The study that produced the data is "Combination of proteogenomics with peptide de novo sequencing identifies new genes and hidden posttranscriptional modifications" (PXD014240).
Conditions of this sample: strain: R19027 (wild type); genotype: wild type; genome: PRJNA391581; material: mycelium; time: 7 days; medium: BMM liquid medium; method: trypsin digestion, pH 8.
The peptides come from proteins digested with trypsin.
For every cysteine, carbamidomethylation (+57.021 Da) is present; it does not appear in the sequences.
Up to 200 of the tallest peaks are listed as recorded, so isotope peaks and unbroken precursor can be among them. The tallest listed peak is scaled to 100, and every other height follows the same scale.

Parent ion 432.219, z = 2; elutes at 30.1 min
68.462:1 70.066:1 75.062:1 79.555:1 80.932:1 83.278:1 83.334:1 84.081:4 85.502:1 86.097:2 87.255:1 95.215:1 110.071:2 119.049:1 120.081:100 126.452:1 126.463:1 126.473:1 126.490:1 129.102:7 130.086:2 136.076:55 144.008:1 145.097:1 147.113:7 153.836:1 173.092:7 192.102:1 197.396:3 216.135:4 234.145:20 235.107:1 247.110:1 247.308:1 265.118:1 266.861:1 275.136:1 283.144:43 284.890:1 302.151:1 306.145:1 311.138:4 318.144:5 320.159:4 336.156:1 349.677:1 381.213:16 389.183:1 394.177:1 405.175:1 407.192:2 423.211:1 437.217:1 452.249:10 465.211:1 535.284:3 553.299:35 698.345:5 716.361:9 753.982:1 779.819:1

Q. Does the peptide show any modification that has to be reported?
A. None.

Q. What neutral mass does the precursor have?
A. The m/z less the proton mass (1.00728), all multiplied by 2, is 862.423 Da.

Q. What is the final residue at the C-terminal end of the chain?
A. That is lysine (K).

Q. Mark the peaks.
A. 147.113: y(1) +K; 234.145: y(2) +S; 381.213: y(3) +F; 452.249: y(4) +A; 553.299: y(5) +T; 716.361: y(6) +Y; 311.138: b(2) +FY; 129.102: y(1)-H2O; 130.086: y(1)-NH3; 216.135: y(2)-H2O; 535.284: y(5)-H2O; 698.345: y(6)-H2O; 349.677: y(6)-H2O++; 394.177: b(3)-H2O; 465.211: b(4)-H2O; 283.144: a(2); 423.211: prec-H2O++; 145.097: int. TA-CO; 173.092: int. TA; 235.107: int. FS; 265.118: int. YT; 302.151: int. TAF-H2O; 306.145: int. AFS; 318.144: int. YTA-H2O; 320.159: int. TAF; 336.156: int. YTA; 407.192: int. TAFS; 84.081: immonium K-NH3; 120.081: immonium F; 136.076: immonium Y

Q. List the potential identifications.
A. FYTAFSK
Estimated probability: 0.99
Next best: n/a

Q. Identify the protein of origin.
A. Histidine kinase/HSP90-like ATPase domain-containing protein (SMACR_04445, A0A8S8ZWW4), residues 416 to 422.

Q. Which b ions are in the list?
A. b2.

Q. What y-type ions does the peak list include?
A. y1, y2, y3, y4, y5 and y6.